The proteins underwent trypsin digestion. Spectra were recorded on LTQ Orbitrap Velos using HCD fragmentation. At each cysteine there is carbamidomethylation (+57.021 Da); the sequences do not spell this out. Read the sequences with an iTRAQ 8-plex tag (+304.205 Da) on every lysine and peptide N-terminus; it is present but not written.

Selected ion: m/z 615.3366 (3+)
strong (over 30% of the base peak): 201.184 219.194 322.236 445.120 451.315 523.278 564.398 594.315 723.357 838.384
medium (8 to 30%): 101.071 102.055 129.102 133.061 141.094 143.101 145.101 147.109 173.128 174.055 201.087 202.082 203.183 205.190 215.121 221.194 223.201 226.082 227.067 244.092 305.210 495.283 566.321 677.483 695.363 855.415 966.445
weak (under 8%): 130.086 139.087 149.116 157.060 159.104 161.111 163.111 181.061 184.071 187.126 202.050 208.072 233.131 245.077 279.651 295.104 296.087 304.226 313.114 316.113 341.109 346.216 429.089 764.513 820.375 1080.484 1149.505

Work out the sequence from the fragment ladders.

The precursor appears at m/z 615.3366 with charge 3+; its neutral mass is 1842.988 Da.

The y-ion series, read from the C-terminus, with a start of 19.018 (water plus a proton):
y1 451.315: +432.297 = K(+304.21)
y2 564.398: +113.083 = L/I
y3 677.483: +113.085 = L/I
y4 764.513: +87.030 = S
The whole peptide (MH+) lies 1079.48 above the last y ion, matching an unresolved gap

b ions in order from the N-terminus, measured from a proton (1.007):
b 523.278: +522.271 = a gap (could be A + M(+15.99), or M + S, after taking off the terminal +304.21, in either order)
b 594.315: +71.037 = A
b 723.357: +129.042 = E
b 838.384: +115.027 = D
b 966.445: +128.061 = Q
b 1080.484: +114.039 = N

Reading, N- to C-terminus: {522.271}AEDQNSLLK (unresolved stretches are given as masses). Each L may be isoleucine.

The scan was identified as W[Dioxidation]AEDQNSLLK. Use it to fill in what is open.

The gap of 522.271 is [iTRAQ8plex]-W[Dioxidation], calculated 522.275.
Peptide mass: 1842.994 Da (calculated).

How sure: probable, 90%
Labelled peaks: 101.071 -> imm Q, 102.055 -> imm E, 184.071 -> int. NS-H2O, 201.087 -> int. AE, 202.082 -> int. NS, 227.067 -> int. ED-H2O, 244.092 -> int. DQ, 245.077 -> int. ED, 305.210 -> cleaved tag, 316.113 -> int. AED, 451.315 -> y1+, 495.283 -> a1+, 523.278 -> b1+, 564.398 -> y2+, 566.321 -> a2+, 594.315 -> b2+, 677.483 -> y3+, 695.363 -> a3+, 723.357 -> b3+, 764.513 -> y4+, 820.375 -> b4-H2O+, 838.384 -> b4+, 966.445 -> b5+, 1080.484 -> b6+, 1149.505 -> b7-H2O+